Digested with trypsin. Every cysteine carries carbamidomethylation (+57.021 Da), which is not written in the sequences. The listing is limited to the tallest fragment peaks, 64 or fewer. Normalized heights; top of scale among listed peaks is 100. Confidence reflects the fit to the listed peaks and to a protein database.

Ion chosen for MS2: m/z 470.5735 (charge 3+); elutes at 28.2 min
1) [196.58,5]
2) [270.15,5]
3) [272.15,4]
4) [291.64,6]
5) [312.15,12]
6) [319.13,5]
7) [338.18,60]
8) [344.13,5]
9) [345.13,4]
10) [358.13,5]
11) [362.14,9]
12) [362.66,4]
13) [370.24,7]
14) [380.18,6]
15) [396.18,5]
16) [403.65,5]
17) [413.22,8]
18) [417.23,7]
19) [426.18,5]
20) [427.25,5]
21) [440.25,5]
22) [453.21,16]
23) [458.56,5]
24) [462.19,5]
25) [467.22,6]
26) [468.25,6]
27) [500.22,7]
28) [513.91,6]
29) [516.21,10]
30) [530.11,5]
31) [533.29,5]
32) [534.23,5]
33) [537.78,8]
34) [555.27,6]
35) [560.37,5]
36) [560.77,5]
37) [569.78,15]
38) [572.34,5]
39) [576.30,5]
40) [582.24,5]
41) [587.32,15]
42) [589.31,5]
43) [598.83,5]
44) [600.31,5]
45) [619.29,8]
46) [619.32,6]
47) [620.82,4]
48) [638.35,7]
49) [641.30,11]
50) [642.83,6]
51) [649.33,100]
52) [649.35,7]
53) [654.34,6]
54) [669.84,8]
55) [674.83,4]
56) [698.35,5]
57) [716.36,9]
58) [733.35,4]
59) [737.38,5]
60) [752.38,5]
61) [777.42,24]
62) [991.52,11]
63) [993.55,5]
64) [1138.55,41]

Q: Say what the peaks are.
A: 338.18 is y2; 440.25 is int. DVKP; 453.21 is y3; 516.21 is b5-18; 560.77 is y9-18^2; 569.78 is y9^2; 587.32 is y10-64^2; 619.32 is y10^2; 649.33 is y5; 669.84 is y11^2; 777.42 is y6; 991.52 is y8; 1138.55 is y9

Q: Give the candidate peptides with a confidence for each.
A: ATVM[Oxidation]DVKPVDYR
Estimated confidence: secure